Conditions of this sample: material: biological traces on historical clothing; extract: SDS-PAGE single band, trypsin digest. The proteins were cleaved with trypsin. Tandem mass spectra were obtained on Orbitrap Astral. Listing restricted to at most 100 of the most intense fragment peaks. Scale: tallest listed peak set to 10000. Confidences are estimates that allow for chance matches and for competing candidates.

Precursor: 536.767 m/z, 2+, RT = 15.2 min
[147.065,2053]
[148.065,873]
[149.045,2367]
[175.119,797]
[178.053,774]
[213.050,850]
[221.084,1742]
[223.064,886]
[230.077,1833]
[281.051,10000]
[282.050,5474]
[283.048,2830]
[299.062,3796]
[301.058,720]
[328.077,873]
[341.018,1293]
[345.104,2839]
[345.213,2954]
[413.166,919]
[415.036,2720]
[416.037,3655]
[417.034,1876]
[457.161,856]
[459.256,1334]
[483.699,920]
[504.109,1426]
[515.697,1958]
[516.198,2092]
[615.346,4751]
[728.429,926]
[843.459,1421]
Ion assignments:
mz,ion
345.213,y3 +PTK
459.256,y4 +N
615.346,y6 +GV
728.429,y7 +L
843.459,y8 +D
230.077,b2 +DN
345.104,b3 +D
213.050,b2-NH3
328.077,b3-NH3
ID: DNDLGVNPTK, probability 0.99
Modifications: none; Theoretical neutral mass: 1071.5197 Da; Share of listed intensity explained: 26%; Backbone bonds with an ion: 5 of 9; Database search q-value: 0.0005; Measured neutral mass: 1071.519 Da